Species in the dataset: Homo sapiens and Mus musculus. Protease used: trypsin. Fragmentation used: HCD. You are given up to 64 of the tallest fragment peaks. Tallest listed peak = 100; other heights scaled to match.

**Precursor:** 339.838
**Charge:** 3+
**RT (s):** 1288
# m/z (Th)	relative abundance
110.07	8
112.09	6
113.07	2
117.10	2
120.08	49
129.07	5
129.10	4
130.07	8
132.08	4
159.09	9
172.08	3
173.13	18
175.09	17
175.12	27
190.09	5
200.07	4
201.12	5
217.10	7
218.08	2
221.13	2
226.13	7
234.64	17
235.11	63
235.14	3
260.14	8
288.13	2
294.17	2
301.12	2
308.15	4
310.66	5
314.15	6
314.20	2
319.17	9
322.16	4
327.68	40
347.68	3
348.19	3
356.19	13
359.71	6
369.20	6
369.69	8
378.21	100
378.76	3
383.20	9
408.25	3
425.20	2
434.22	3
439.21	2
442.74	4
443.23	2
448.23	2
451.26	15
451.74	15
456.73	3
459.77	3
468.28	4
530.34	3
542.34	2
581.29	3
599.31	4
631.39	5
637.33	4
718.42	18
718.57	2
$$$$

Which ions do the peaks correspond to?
{"175.12": "y1 +R", "468.28": "y3 +HR", "234.64": "y3++", "327.68": "y4++ +W", "378.21": "y5++ +T", "451.74": "y6++ +F", "451.26": "y3-NH3", "226.13": "y3-NH3++", "637.33": "y4-NH3", "319.17": "y4-NH3++", "369.20": "y5-H2O++", "369.69": "y5-NH3++", "442.74": "y6-H2O++", "443.23": "y6-NH3++", "235.11": "a2", "260.14": "int TW-CO", "288.13": "int TW", "294.17": "int HR", "581.29": "int TWHR", "110.07": "imm(H)", "112.09": "imm(R-NH3)", "120.08": "imm(F)", "159.09": "imm(W)"}

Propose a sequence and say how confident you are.
1) DFTWHRR	almost certain, 99%